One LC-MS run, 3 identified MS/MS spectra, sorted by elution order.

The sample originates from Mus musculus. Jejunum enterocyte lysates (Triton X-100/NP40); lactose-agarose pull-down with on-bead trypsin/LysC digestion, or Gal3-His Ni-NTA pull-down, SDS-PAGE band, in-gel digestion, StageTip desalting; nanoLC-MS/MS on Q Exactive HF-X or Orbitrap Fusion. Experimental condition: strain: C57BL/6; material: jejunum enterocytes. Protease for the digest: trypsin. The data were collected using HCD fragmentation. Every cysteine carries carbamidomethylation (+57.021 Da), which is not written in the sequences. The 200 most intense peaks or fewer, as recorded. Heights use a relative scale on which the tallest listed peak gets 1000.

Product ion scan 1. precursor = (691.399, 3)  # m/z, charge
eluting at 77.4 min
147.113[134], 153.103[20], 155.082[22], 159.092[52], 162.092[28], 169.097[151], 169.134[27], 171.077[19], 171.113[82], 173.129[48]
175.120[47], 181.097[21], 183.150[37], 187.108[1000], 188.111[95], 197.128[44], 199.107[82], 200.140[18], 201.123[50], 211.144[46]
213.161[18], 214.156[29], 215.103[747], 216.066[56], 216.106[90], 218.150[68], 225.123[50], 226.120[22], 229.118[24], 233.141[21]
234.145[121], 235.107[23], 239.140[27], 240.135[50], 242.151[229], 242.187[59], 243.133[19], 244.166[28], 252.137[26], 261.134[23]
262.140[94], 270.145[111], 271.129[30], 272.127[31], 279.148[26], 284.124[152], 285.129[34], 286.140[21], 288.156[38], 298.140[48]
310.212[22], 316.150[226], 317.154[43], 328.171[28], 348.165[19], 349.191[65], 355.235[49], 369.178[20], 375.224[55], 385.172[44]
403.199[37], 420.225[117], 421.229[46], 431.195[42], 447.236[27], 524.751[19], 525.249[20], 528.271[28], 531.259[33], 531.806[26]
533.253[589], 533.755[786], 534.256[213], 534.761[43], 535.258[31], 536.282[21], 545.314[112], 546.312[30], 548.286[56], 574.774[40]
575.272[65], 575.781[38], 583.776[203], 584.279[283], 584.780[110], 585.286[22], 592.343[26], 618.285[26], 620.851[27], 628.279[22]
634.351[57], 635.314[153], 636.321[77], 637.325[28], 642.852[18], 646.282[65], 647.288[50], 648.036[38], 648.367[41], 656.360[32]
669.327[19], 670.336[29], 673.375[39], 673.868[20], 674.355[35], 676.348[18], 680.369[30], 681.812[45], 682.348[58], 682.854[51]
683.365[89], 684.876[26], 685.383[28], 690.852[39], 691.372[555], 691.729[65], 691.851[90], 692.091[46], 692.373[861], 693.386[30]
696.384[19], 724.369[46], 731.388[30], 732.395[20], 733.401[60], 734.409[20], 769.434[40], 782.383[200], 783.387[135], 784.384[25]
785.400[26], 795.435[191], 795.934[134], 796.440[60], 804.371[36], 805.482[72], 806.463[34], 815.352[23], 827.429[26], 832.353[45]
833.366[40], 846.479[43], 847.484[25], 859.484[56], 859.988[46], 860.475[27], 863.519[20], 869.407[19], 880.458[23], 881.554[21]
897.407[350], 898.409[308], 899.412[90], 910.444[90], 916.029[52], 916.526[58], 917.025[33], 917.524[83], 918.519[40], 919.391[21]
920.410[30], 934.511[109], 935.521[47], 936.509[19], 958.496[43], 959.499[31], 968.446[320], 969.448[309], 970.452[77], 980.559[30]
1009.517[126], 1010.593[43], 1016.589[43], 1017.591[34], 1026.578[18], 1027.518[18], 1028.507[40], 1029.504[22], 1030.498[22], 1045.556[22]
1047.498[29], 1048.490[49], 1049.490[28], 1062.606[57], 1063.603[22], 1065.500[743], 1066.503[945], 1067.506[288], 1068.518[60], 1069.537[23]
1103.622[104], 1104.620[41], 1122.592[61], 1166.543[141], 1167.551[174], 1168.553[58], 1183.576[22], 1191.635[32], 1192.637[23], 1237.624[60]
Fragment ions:
- y1 +K, 147.113
- y2 +A, 218.150
- y3 +M, 349.191
- y5 +PV, 545.314
- y8 +EIF, 934.511
- y9 +K, 1062.606
- y9^2+, 531.806
- y12^2+ +SIE, 696.384
- y14^2+ +PT, 795.435
- y15^2+ +K, 859.484
- y16^2+ +L, 916.029
- b2 +IQ, 242.151
- b3 +L, 355.235
- b8, 881.554
- b9 +E, 1010.593
- y2-18, 200.140
- y2-17, 201.123
- b2-17, 225.123
- a2, 214.156
- y14^2+ 13C, 795.934
- y14^2+ 13C2, 796.440
- y15^2+ 13C, 859.988
- y16^2+ 13C, 916.526
- y16^2+ 13C2, 917.025
- y8 13C, 935.521
- y9 13C, 1063.603
Top hit: IQLKPTSIEKEIFPVMAK
Probability correct: 90%
Runners-up: none
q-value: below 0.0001
Measured neutral mass: 2071.175 Da
Probable second peptide in the scan: SLNNQFASFIDK, charge 2, m/z 692.35; its peaks: y2 262.140, y3 375.224, y6 680.369, y7 827.429, y9 1069.537, y10 1183.576

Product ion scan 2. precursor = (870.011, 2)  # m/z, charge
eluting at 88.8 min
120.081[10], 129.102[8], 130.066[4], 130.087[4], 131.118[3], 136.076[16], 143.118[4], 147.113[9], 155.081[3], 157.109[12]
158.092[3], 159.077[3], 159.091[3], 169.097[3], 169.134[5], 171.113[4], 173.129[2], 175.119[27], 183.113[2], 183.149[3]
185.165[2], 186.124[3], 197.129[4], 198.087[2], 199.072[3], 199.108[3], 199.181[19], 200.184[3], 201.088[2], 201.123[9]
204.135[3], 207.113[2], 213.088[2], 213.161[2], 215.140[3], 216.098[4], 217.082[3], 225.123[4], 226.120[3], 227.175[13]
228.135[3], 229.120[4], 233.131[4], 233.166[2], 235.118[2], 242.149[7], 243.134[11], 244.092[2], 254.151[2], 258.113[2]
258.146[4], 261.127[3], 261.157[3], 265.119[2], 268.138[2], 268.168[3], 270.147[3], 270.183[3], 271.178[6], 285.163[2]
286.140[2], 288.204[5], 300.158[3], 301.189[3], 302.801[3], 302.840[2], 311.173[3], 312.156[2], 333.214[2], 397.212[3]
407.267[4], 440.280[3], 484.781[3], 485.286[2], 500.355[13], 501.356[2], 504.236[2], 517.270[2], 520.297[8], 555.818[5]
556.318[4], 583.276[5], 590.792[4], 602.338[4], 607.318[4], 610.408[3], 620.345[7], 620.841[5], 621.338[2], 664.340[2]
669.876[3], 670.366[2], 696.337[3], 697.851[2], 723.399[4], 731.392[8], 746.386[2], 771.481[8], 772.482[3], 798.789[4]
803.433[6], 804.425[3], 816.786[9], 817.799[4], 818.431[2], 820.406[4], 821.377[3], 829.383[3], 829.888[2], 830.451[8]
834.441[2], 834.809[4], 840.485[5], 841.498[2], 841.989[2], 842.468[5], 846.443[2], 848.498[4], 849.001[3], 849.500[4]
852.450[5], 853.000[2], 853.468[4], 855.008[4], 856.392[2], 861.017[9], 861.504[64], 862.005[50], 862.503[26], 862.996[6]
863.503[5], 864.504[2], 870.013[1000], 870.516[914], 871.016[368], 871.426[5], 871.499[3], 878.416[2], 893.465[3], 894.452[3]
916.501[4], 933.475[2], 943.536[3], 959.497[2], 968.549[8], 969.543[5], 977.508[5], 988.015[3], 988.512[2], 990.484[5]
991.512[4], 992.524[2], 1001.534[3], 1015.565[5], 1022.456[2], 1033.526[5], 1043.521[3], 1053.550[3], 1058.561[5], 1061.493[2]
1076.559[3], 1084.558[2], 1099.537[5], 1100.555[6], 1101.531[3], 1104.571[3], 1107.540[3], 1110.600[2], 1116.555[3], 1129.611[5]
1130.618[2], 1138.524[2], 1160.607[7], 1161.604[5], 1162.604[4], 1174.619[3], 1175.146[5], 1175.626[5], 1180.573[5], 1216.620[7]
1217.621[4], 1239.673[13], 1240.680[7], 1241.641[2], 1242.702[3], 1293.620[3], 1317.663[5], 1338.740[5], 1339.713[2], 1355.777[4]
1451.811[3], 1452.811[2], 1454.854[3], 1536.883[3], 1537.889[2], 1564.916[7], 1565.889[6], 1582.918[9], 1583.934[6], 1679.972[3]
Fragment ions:
- y1 +R, 175.119
- y2 +L, 288.204
- y4 +VI, 500.355
- y7 +AAE, 771.481
- y11, 1129.611
- y12 +L, 1242.702
- y13 +L, 1355.777
- y14 +V, 1454.854
- y15 +Q, 1582.918
- b2 +RQ, 285.163
- b5 +VLL, 610.408
- b9, 968.549
- b9^2+, 484.781
- b10^2+ +A, 520.297
- b11^2+ +A, 555.818
- b12 +E, 1239.673
- b12^2+, 620.345
- b13 +V, 1338.740
- b13^2+, 669.876
- b14 +I, 1451.811
- b15 +L, 1564.916
- y1-18, 157.109
- y1-17, 158.092
- y2-17, 271.178
- y15-17, 1565.889
- b2-17, 268.138
- parent-18^2+, 861.017
- parent-17^2+, 861.504
- parent^2+, 870.013
- int AEV, 300.158
- b9^2+ 13C, 485.286
- y4 13C, 501.356
- b11^2+ 13C, 556.318
- y7 13C, 772.482
- parent-17^2+ 13C, 862.005
- parent-17^2+ 13C2, 862.503
- parent^2+ 13C, 870.516
- parent^2+ 13C2, 871.016
- b9 13C, 969.543
- y11 13C, 1130.618
- b12 13C, 1240.680
- b14 13C, 1452.811
- y15 13C, 1583.934
Top hit: RQVLLSAAEAAEVILR
Probability correct: 99%
Runners-up: none
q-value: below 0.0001
Measured neutral mass: 1738.007 Da

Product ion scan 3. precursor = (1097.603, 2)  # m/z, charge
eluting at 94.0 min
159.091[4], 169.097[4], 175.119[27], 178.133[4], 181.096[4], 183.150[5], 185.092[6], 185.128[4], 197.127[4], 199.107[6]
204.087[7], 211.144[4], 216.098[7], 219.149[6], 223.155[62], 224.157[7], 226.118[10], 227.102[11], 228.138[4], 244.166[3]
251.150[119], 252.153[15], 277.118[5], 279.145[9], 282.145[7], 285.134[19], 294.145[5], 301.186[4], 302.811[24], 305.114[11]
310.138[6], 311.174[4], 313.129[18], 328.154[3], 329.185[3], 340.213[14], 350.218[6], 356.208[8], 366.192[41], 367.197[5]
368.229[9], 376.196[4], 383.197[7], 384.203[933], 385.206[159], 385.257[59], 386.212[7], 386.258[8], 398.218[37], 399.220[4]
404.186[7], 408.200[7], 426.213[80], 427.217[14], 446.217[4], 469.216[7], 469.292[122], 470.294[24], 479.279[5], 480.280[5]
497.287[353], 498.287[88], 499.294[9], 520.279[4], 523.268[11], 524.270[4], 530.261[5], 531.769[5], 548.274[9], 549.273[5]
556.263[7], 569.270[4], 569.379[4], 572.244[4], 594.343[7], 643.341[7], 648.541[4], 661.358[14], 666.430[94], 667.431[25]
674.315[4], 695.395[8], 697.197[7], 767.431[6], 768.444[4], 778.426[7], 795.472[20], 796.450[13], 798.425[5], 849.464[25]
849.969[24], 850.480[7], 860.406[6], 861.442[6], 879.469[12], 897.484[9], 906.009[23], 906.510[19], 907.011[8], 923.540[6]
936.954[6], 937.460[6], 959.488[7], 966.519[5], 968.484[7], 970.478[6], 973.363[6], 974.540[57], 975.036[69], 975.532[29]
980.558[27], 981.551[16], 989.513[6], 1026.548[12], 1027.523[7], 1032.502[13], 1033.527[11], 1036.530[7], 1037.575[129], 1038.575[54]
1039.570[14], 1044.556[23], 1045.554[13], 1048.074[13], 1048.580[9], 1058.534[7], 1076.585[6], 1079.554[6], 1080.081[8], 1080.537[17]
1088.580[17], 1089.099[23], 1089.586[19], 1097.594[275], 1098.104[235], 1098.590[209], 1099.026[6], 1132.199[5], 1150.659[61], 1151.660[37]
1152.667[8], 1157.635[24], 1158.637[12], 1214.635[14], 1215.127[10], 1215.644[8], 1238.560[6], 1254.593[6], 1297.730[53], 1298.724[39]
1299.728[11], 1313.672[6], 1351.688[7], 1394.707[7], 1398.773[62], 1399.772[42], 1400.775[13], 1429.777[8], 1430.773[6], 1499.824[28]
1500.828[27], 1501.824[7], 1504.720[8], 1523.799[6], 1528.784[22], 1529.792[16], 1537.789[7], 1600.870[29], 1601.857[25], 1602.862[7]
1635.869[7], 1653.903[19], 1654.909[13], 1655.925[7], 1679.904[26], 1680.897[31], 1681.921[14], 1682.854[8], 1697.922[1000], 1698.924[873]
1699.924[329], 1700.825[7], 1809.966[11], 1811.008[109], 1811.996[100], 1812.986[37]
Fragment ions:
- y1 +R, 175.119
- y3 +PL, 385.257
- y5 +AL, 569.379
- y6 +P, 666.430
- y7 +E, 795.472
- y8 +Q, 923.540
- y9 +G, 980.558
- y10 +G, 1037.575
- y11 +I, 1150.659
- y12 +F, 1297.730
- y13 +T, 1398.773
- y14 +T, 1499.824
- y15 +T, 1600.870
- y16 +P, 1697.922
- y16^2+, 849.464
- y17 +L, 1811.008
- y17^2+, 906.009
- y18^2+ +H, 974.540
- y19^2+ +F, 1048.074
- b3 +VFH, 384.203
- b4 +L, 497.287
- b5 +P, 594.343
- b6 +T, 695.395
- b8 +TT, 897.484
- b9 +F, 1044.556
- b10 +I, 1157.635
- b14, 1528.784
- b17 +PAL, 1809.966
- y3-17, 368.229
- y16-18, 1679.904
- y16-17, 1680.897
- b3-18, 366.192
- b4-18, 479.279
- b7-18, 778.426
- b8-18, 879.469
- b9-18, 1026.548
- a2, 219.149
- a3, 356.208
- a4, 469.292
- parent-17^2+, 1089.099
- int PA, 169.097
- int PT-18, 181.096
- int LP-28, 183.150
- int AL, 185.128
- int PT, 199.107
- int LP, 211.144
- int HL-28, 223.155
- int EP, 227.102
- int HL, 251.150
- int FH, 285.134
- int FHL, 398.218
- int PTTTF, 548.274
- int PTTTFI, 661.358
- int HL-28 13C, 224.157
- int HL 13C, 252.153
- b3-18 13C, 367.197
- b3 13C, 385.206
- b3 13C2, 386.212
- y3 13C, 386.258
- int FHL 13C, 399.220
- a4 13C, 470.294
- b4 13C, 498.287
- b4 13C2, 499.294
- int PTTTF 13C, 549.273
- y6 13C, 667.431
- y16^2+ 13C, 849.969
- y17^2+ 13C, 906.510
- y17^2+ 13C2, 907.011
- y18^2+ 13C, 975.036
- y18^2+ 13C2, 975.532
- y10 13C, 1038.575
- y10 13C2, 1039.570
- b9 13C, 1045.554
- y19^2+ 13C, 1048.580
- y11 13C, 1151.660
- y11 13C2, 1152.667
- b10 13C, 1158.637
- y12 13C, 1298.724
- y12 13C2, 1299.728
- y13 13C, 1399.772
- y13 13C2, 1400.775
- y14 13C, 1500.828
- y14 13C2, 1501.824
- b14 13C, 1529.792
- y16 13C, 1698.924
- y16 13C2, 1699.924
Top hit: VFHLPTTTFIGGQEPALPLR
Probability correct: 99%
Runners-up: none
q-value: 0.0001
Measured neutral mass: 2193.191 Da